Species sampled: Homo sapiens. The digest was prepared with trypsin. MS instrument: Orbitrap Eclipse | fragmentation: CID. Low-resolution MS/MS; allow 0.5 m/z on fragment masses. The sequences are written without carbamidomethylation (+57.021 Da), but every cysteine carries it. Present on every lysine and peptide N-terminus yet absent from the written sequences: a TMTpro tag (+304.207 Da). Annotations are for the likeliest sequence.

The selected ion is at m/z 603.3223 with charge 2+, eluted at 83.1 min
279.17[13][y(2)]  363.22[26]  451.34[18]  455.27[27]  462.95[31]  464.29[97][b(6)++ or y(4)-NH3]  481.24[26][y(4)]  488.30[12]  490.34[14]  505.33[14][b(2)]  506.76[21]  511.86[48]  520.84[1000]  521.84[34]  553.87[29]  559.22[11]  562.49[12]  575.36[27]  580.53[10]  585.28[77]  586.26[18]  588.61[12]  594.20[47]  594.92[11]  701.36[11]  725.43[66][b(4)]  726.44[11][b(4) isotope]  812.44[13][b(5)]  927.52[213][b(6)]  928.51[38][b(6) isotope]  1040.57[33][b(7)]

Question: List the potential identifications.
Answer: {"SIGYSDLF": "90%", "SLGYSDLF": "10%"}

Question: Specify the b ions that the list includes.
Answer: b2, b4, b5, b6 and b7.

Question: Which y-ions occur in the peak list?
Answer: y2 and y4.